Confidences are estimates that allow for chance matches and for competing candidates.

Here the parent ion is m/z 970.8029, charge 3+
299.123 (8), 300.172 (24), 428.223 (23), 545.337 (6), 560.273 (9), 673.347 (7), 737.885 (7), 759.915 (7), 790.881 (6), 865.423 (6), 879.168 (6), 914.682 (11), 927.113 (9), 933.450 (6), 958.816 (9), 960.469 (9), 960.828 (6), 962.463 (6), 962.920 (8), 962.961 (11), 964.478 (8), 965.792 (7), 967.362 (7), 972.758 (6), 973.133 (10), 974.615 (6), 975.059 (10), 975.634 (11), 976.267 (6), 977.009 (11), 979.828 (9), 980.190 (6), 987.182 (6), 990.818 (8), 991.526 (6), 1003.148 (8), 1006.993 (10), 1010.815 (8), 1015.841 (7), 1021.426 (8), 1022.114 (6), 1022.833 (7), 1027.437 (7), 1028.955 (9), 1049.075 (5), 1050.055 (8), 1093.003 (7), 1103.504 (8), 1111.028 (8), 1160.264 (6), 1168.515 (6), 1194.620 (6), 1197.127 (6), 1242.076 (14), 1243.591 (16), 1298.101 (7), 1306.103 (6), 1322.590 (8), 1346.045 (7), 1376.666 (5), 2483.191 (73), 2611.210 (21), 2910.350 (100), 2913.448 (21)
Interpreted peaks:
545.337,y4
962.463,y16++
2483.191,y21
1242.076,y21++
2611.210,y22
1306.103,y22++
300.172,b2
428.223,b3
962.961,y16++ iso1
Call: IWQPSDFLPNSEGENFFEEVKELR (low)
Measured neutral mass: 2909.387 Da

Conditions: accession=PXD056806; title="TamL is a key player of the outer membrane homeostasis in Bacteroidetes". Derived from Flavobacterium johnsoniae. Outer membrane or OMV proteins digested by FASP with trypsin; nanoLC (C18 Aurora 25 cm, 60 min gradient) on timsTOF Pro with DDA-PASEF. Recorded for this sample: medium: CYE medium. Proteolysis: trypsin. Source instrument: timsTOF Pro.